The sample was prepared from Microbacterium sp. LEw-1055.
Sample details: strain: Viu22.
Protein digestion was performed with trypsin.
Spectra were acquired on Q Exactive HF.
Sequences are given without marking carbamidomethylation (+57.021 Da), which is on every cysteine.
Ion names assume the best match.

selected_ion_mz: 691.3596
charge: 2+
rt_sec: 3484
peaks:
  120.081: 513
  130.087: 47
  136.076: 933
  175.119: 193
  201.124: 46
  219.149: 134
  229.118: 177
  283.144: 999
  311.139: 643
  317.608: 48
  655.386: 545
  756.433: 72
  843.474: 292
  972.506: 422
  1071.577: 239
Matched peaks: 175.119 (y_1+), 655.386 (y_7+), 756.433 (y_8+), 843.474 (y_9+), 972.506 (y_10+), 1071.577 (y_11+), 311.139 (b_2+), 283.144 (a_2+), 201.124 (int(VE-CO)), 229.118 (int(VE)), 120.081 (imm(F)), 136.076 (imm(Y))
Rank 1: YFVESTPGIAAAR, probability 99%
Modified residues: none | Molecular formula: C63H96N16O19 | Precursor mass error: +0.6 ppm | Share of listed intensity explained: 96% | Observed mass: 1380.705 Da